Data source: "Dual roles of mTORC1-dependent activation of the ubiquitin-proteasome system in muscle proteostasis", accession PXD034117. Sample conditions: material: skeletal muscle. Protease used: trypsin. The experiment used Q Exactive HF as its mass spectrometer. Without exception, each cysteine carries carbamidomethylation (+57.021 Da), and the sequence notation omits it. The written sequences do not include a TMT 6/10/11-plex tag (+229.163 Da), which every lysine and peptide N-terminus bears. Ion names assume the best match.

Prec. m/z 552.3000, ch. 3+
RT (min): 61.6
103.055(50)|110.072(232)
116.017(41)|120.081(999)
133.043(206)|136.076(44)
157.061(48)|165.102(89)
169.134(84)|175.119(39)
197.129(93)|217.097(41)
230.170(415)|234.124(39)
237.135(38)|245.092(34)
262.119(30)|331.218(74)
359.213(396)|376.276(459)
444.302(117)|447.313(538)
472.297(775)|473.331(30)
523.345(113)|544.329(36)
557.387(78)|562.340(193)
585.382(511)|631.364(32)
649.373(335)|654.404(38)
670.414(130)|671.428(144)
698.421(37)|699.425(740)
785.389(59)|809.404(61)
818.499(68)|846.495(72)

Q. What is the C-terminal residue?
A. K = lysine.

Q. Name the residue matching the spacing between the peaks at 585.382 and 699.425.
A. They sit 114.043 apart, and that matches asparagine (N) (residue mass 114.043).

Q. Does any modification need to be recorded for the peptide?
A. No.

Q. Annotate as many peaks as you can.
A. imm F = 120.081, b2+ = 472.297, b4+ = 699.425, y2+ = 447.313, b3+ = 585.382, y1+ = 376.276, intact tag = 230.170, b1+ = 359.213, y4+ = 649.373, imm C(cam) = 133.043, y3+ = 562.340, a4+ = 671.428, a2+ = 444.302, a3+ = 557.387, a1+ = 331.218, b5+ = 846.495, a5+ = 818.499, y5+ = 809.404, internal NF-CO = 234.124, y3-H2O+ = 544.329, y4-H2O+ = 631.364, internal NF = 262.119

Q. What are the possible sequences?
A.
1) ELLNFCSDAK - 90%

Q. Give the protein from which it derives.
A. Cerebral dopamine neurotrophic factor (Cdnf, Q8CC36), residues 66 to 75.

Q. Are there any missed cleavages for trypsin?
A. No.

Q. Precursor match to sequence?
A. m/z (calc) = 552.3007; error = -1.2 ppm.